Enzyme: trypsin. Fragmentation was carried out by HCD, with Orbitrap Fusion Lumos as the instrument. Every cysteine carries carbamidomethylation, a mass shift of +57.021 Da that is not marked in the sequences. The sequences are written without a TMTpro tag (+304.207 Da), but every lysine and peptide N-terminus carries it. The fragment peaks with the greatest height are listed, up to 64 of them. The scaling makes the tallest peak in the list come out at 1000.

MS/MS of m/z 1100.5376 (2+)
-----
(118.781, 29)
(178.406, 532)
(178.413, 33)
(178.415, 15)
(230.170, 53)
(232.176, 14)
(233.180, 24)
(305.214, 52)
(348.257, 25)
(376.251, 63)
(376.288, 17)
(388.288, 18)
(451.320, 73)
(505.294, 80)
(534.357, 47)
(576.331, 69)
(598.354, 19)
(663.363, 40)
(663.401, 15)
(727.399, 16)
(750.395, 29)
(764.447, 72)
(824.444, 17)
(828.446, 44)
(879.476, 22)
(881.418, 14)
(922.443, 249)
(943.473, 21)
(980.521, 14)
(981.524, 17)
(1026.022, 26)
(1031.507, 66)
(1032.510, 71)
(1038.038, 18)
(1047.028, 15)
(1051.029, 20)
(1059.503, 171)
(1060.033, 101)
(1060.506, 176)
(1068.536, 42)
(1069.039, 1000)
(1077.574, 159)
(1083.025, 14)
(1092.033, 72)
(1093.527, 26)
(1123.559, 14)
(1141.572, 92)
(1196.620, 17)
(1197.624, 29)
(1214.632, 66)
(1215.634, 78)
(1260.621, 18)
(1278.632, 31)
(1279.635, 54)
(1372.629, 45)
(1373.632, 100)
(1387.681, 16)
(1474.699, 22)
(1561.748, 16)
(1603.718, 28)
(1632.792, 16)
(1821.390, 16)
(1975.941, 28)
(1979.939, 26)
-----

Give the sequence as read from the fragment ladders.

In neutral form, the 2+ precursor at m/z 1100.5376 has a mass of 2199.061 Da.

y series read C-terminus first; origin at water plus a proton (19.018):
y1 451.320: +432.302 = K(+304.21)
y2 598.354: +147.034 = M(+15.99)
y3 727.399: +129.045 = E
y4 828.446: +101.047 = T
y5 943.473: +115.027 = D
y7 1141.572: +198.099 = possibly P + T
y8 1278.632: +137.060 = H
Going from the last y ion to the whole peptide (MH+): 921.44 = a stretch of undetermined residues

From a start of one proton (1.007), the b ions read from the N-terminal end:
b1 376.251: +375.244 = A with the terminal +304.21
b2 505.294: +129.043 = E
b3 576.331: +71.037 = A
b4 663.363: +87.032 = S
b5 750.395: +87.032 = S
b7 922.443: +172.048 = possibly D + G
b8 1059.503: +137.060 = H
b? 1372.629: +313.126 = a stretch of undetermined residues

Sequence with mass gaps: AEASS<172.048>H<198.099>DTEM[Oxidation]K.

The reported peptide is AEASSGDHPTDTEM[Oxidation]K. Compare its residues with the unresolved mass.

The gap of 172.048 is GD, calculated 172.048.
The gap of 198.099 is PT, calculated 198.100.
Calculated mass 2199.061 Da; observed 2199.061 Da.

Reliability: secure
Annotated peaks: y1 (451.320); y2 (598.354); y3 (727.399); y4 (828.446); y5 (943.473); y7 (1141.572); y8 (1278.632); b1 (376.251); b2 (505.294); b3 (576.331); b4 (663.363); b5 (750.395); b7 (922.443); b8 (1059.503); b11 (1372.629); y2-CH4SO (534.357); y3-CH4SO (663.401); y4-CH4SO (764.447); y5-CH4SO (879.476); y6-CH4SO (980.521); y7-CH4SO (1077.574); y7-H2O (1123.559); y8-CH4SO (1214.632); y8-H2O (1260.621); a1 (348.257); a8 (1031.507); parent-CH4SO^2 (1068.536); parent-NH3^2 (1092.033); intact tag (305.214); y6-CH4SO+i (981.524); a8+i (1032.510); b8+i (1060.506); y8-CH4SO+i (1215.634)